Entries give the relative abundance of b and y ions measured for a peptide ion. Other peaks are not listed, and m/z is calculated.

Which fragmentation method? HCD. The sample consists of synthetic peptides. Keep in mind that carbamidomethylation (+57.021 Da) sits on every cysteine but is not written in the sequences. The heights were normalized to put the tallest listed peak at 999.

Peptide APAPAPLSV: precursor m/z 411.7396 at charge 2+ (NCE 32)
• 118.086/689 (y1)
• 169.097/559 (b2)
• 205.118/999 (y2)
• 240.134/340 (b3)
• 337.187/569 (b4)
• 408.224/889 (b5)
• 415.255/70 (y4)
• 505.277/240 (b6)
• 618.361/280 (b7)

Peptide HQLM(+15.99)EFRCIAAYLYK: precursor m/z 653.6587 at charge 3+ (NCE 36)
• 147.113/699 (y1)
• 266.125/519 (b2)
• 310.176/809 (y2)
• 379.209/80 (b3)
• 423.260/140 (y3)
• 479.732/20 (b7(2+))
• 526.244/20 (b4)
• 559.747/200 (b8(2+))
• 586.324/60 (y4)
• 616.289/230 (b9(2+))
• 651.808/729 (b10(2+))
• 657.361/10 (y5)
• 687.326/999 (b11(2+))
• 717.366/20 (y11(2+))
• 728.398/50 (y6)
• 768.858/220 (b12(2+))
• 825.400/20 (b13(2+))
• 847.426/40 (y13(2+))
• 911.455/20 (y14(2+))
• 1373.645/70 (b11)

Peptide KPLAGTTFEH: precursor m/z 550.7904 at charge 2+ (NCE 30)
• 156.077/999 (y1)
• 226.155/210 (b2)
• 285.119/140 (y2)
• 339.239/140 (b3)
• 410.276/150 (b4)
• 432.188/90 (y3)
• 438.217/90 (y8(2+))
• 486.743/609 (y9(2+))
• 568.345/30 (b6)
• 669.393/60 (b7)
• 691.305/290 (y6)
• 762.342/539 (y7)
• 816.461/130 (b8)
• 875.426/440 (y8)
• 945.504/480 (b9)
• 972.479/669 (y9)

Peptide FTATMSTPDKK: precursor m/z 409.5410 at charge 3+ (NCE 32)
• 138.108/20 (y2(2+))
• 147.113/270 (y1)
• 249.123/220 (b2)
• 275.208/759 (y2)
• 294.671/20 (y5(2+))
• 320.160/30 (b3)
• 390.235/150 (y3)
• 403.707/70 (y7(2+))
• 421.208/130 (b4)
• 454.231/90 (y8(2+))
• 487.287/999 (y4)
• 489.750/30 (y9(2+))
• 540.274/20 (y10(2+))
• 588.335/180 (y5)
• 675.367/529 (y6)
• 806.408/300 (y7)
• 907.455/170 (y8)
• 978.492/20 (y9)

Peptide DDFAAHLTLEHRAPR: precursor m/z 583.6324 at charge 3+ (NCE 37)
• 175.119/380 (y1)
• 231.061/380 (b2)
• 250.159/30 (y4(2+))
• 272.172/130 (y2)
• 318.688/679 (y5(2+))
• 343.209/170 (y3)
• 378.130/430 (b3)
• 383.209/40 (y6(2+))
• 439.751/50 (y7(2+))
• 449.167/150 (b4)
• 490.275/500 (y8(2+))
• 499.310/20 (y4)
• 520.204/20 (b5)
• 546.817/999 (y9(2+))
• 615.347/969 (y10(2+))
• 636.369/150 (y5)
• 650.865/989 (y11(2+))
• 657.263/60 (b6)
• 686.384/699 (y12(2+))
• 759.918/240 (y13(2+))
• 765.411/40 (y6)
• 770.347/20 (b7)
• 817.432/20 (y14(2+))
• 878.495/30 (y7)
• 979.543/80 (y8)
• 1092.627/20 (y9)

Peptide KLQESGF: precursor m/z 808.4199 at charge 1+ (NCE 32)
• 166.086/270 (y1)
• 223.108/340 (y2)
• 242.186/270 (b2)
• 310.140/310 (y3)
• 370.245/999 (b3)
• 439.182/170 (y4)
• 499.287/490 (b4)
• 567.241/400 (y5)
• 586.320/480 (b5)
• 643.341/310 (b6)
• 680.325/180 (y6)

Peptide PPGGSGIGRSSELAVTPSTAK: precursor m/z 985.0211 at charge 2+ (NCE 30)
• 147.113/60 (y1)
• 218.150/80 (y2)
• 319.198/80 (y3)
• 406.230/50 (y4)
• 503.282/999 (y5)
• 566.293/30 (b7)
• 598.307/20 (b13(2+))
• 604.330/509 (y6)
• 633.826/100 (b14(2+))
• 683.360/160 (b15(2+))
• 703.398/80 (y7)
• 733.884/230 (b16(2+))
• 774.436/90 (y8)
• 825.926/70 (b18(2+))
• 876.450/150 (b19(2+))
• 887.520/60 (y9)
• 887.968/170 (y19(2+))
• 911.968/280 (b20(2+))
• 936.495/400 (y20(2+))
• 1082.522/80 (b12)
• 1195.607/50 (b13)
• 1266.644/70 (b14)
• 1365.712/360 (b15)
• 1466.760/370 (b16)

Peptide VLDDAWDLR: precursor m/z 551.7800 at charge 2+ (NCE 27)
• 175.119/20 (y1)
• 213.160/250 (b2)
• 288.203/140 (y2)
• 328.187/50 (b3)
• 403.230/50 (y3)
• 443.214/20 (b4)
• 502.246/30 (y8(2+))
• 514.251/10 (b5)
• 589.309/130 (y4)
• 660.346/130 (y5)
• 775.373/180 (y6)
• 890.400/999 (y7)
• 1003.484/190 (y8)

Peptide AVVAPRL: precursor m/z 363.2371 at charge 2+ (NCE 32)
• 132.102/50 (y1)
• 171.113/270 (b2)
• 270.181/20 (b3)
• 288.203/20 (y2)
• 385.256/250 (y3)
• 456.293/390 (y4)
• 555.361/999 (y5)
• 654.430/20 (y6)

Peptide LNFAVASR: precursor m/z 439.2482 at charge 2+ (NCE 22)
• 175.119/20 (y1)
• 228.134/699 (b2)
• 262.151/40 (y2)
• 325.685/90 (y6(2+))
• 333.188/330 (y3)
• 375.203/170 (b3)
• 382.706/40 (y7(2+))
• 432.257/599 (y4)
• 446.240/60 (b4)
• 503.294/559 (y5)
• 545.308/20 (b5)
• 650.362/999 (y6)
• 764.405/220 (y7)